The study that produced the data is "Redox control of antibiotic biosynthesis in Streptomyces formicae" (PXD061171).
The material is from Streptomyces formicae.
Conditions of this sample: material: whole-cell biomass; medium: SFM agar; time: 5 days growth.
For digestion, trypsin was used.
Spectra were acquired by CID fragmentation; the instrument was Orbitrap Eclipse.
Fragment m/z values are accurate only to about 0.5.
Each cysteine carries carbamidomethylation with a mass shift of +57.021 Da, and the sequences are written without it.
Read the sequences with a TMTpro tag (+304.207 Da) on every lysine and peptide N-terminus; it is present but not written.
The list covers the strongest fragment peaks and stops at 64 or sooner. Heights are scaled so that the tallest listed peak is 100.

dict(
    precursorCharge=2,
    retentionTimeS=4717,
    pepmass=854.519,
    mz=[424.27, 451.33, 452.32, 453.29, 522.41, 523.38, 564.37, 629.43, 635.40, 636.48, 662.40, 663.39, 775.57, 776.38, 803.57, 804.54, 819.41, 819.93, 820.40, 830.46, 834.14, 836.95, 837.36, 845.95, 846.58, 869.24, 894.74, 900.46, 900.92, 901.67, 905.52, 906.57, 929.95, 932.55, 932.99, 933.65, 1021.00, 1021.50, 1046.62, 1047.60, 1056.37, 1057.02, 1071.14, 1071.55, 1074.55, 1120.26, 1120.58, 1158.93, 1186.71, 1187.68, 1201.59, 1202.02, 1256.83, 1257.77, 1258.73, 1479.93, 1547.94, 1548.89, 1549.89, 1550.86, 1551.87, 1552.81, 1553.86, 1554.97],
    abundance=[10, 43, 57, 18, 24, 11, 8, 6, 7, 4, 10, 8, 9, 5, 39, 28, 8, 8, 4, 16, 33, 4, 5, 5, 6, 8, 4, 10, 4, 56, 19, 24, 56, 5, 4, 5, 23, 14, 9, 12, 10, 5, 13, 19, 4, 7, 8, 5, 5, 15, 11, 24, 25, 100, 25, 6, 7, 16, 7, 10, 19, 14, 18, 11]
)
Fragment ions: 451.33 y1 | 522.41 y2 | 635.40 y3 | 803.57 y5 | 932.55 y6 | 1046.62 y7 | 1256.83 y9 | 452.32 b1 | 662.40 b3 | 905.52 b5 | 1186.71 b8 | 1257.77 b9 | 424.27 a1 | 453.29 b1 isotope | 523.38 y2 isotope | 1258.73 b9 isotope
Possible identities: {"FPINEPAIAK": 0.99}
Modifications: only the fixed ones | Theoretical neutral mass: 1707.0216 Da | Precursor neutral mass: 1707.023 Da | Stretches of unproven order: P2-I3, P6-A7